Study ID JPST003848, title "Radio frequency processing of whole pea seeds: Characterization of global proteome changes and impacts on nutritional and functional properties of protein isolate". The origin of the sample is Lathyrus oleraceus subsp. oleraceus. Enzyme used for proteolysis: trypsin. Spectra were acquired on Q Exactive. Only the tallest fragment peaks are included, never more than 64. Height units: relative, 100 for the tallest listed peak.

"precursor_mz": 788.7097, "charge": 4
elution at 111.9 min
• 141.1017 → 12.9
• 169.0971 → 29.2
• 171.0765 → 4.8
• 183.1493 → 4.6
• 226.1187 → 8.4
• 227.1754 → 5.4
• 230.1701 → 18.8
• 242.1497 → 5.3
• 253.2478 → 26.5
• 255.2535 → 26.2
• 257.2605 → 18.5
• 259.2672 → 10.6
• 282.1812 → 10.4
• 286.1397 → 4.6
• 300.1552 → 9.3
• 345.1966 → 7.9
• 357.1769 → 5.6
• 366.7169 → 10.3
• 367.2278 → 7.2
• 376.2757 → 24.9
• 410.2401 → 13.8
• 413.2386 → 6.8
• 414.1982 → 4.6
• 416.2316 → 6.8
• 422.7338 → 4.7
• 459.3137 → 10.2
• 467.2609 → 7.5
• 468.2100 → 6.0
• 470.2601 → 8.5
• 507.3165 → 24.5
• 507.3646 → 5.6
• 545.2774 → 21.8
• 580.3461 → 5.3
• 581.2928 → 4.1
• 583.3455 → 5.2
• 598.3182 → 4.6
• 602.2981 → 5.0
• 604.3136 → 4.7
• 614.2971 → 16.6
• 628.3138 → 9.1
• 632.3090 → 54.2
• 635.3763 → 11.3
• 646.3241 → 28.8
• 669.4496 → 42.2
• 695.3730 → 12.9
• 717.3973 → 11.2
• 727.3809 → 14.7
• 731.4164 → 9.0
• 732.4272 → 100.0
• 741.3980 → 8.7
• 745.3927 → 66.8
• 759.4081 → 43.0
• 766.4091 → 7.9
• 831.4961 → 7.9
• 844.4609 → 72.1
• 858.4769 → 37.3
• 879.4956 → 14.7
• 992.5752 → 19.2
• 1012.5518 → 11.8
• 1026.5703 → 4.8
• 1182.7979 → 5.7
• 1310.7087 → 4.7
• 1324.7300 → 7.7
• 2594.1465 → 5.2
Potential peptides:
#1 (+229.16)-DAESIVPAIQGIDALIILTSAVPQMK(+229.16) [very strong]
Calculated monoisotopic mass: 3150.7980 Da; Mass error: +3.7 ppm; Matched intensity: 60%; Backbone bonds with an ion: 13 of 25; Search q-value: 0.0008; Protein: NAD(P)-binding domain-containing protein (KIW84_076528, A0A9D5A2H6); Location: 90-115; Protein's organism: Pisum sativum; Measured neutral mass: 3150.810 Da
Interpreted peaks:
• 141.1017 → 12.9 int PA-CO
• 169.0971 → 29.2 int PA
• 171.0765 → 4.8 unassigned
• 183.1493 → 4.6 unassigned
• 226.1187 → 8.4 int PQ
• 227.1754 → 5.4 int LI
• 230.1701 → 18.8 tag ion
• 242.1497 → 5.3 int IQ
• 253.2478 → 26.5 unassigned
• 255.2535 → 26.2 unassigned
• 257.2605 → 18.5 unassigned
• 259.2672 → 10.6 unassigned
• 282.1812 → 10.4 int PAI
• 286.1397 → 4.6 int GID
• 300.1552 → 9.3 int IDA
• 345.1966 → 7.9 b1
• 357.1769 → 5.6 int GIDA
• 366.7169 → 10.3 y4++
• 367.2278 → 7.2 unassigned
• 376.2757 → 24.9 y1
• 410.2401 → 13.8 int PAIQ
• 413.2386 → 6.8 int IDAL
• 414.1982 → 4.6 int QGID
• 416.2316 → 6.8 b2
• 422.7338 → 4.7 unassigned
• 459.3137 → 10.2 unassigned
• 467.2609 → 7.5 int PAIQG
• 468.2100 → 6.0 unassigned
• 470.2601 → 8.5 unassigned
• 507.3165 → 24.5 y2
• 507.3646 → 5.6 unassigned
• 545.2774 → 21.8 b3
• 580.3461 → 5.3 int PAIQGI
• 581.2928 → 4.1 unassigned
• 583.3455 → 5.2 unassigned
• 598.3182 → 4.6 unassigned
• 602.2981 → 5.0 unassigned
• 604.3136 → 4.7 a4
• 614.2971 → 16.6 b4-H2O
• 628.3138 → 9.1 unassigned
• 632.3090 → 54.2 b4
• 635.3763 → 11.3 y3
• 646.3241 → 28.8 unassigned
• 669.4496 → 42.2 unassigned
• 695.3730 → 12.9 unassigned
• 717.3973 → 11.2 a5
• 727.3809 → 14.7 b5-H2O
• 731.4164 → 9.0 unassigned
• 732.4272 → 100.0 y4
• 741.3980 → 8.7 unassigned
• 745.3927 → 66.8 b5
• 759.4081 → 43.0 unassigned
• 766.4091 → 7.9 unassigned
• 831.4961 → 7.9 y5
• 844.4609 → 72.1 b6
• 858.4769 → 37.3 unassigned
• 879.4956 → 14.7 unassigned
• 992.5752 → 19.2 unassigned
• 1012.5518 → 11.8 b8
• 1026.5703 → 4.8 unassigned
• 1182.7979 → 5.7 unassigned
• 1310.7087 → 4.7 b11
• 1324.7300 → 7.7 unassigned
• 2594.1465 → 5.2 unassigned